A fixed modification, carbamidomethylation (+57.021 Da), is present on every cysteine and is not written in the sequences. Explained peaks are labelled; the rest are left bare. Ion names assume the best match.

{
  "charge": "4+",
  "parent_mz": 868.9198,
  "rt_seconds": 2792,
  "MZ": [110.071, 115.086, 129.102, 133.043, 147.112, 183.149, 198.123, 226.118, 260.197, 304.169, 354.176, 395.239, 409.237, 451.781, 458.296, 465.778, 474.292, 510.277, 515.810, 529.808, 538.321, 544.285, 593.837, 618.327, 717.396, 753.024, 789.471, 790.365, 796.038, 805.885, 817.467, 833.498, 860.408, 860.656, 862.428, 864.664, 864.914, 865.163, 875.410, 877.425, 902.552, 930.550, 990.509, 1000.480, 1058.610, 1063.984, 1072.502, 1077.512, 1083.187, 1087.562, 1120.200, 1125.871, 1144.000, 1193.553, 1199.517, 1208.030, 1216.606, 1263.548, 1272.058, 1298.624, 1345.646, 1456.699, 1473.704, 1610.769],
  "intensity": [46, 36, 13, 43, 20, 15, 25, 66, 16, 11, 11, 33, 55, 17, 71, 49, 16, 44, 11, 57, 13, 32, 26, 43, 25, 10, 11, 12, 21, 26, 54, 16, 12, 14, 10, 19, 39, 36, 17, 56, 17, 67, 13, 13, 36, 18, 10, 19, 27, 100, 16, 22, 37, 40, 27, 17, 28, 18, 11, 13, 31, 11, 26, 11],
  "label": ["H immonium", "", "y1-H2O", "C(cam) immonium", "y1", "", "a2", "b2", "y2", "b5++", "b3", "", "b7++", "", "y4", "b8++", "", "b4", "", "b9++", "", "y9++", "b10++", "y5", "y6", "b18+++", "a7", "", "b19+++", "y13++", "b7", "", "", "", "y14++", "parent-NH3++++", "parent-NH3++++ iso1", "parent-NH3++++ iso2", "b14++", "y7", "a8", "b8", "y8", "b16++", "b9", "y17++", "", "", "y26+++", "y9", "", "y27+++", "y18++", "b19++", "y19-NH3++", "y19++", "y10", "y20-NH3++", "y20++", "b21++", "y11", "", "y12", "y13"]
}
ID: PQQRPPLLQQCCNELHQEEPLCVCPTLK (99%)
Modifications: only the fixed ones; Molecular formula: C146H238N44O46S4; Monoisotopic mass: 3471.6520 Da; Precursor mass error: -0.5 ppm; Share of listed intensity explained: 86%; Order not shown by the fragments: P6-L7, C12-E14, P25-T26

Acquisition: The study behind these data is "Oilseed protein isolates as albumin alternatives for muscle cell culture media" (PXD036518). Conditions of this sample: organism: Brassica napus; material: rapeseed protein isolate; extract: alkaline extraction, acid precipitation, soluble at pH 7.2, ultrafiltration 3 kDa. Protein cleavage by trypsin. Instrument: Orbitrap Exploris 480, HCD.